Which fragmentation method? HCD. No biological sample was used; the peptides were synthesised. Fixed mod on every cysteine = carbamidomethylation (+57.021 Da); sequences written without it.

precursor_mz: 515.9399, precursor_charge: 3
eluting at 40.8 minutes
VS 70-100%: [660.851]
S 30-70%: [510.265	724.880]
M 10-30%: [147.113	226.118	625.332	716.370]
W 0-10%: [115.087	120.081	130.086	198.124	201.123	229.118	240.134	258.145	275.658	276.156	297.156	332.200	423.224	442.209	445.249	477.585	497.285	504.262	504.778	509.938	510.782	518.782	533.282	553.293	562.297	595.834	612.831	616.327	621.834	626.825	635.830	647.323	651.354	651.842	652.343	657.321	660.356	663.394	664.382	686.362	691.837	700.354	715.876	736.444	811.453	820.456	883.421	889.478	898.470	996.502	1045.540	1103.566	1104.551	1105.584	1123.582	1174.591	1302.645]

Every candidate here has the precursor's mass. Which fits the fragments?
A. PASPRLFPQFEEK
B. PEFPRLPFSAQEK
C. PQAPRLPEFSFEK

Answer: C

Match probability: 0.99
Peak annotations:
147.11  y1
276.16  y2
423.22  y3
657.32  y5
883.42  y7
442.21  y7(2+)
996.50  y8
625.33  y10(2+)
660.85  y11(2+)
724.88  y12(2+)
226.12  b2
297.16  b3
275.66  b5(2+)
663.39  b6
332.20  b6(2+)
445.25  b8(2+)
518.78  b9(2+)
1123.58  b10
562.30  b10(2+)
635.83  b11(2+)
700.35  b12(2+)
130.09  y1-17
258.15  y2-18
616.33  y10-18(2+)
651.84  y11-18(2+)
652.34  y11-17(2+)
715.88  y12-18(2+)
716.37  y12-17(2+)
533.28  b5-17
1105.58  b10-18
553.29  b10-18(2+)
626.83  b11-18(2+)
691.84  b12-17(2+)
198.12  a2
509.94  precursor-18(3+)
120.08  imm F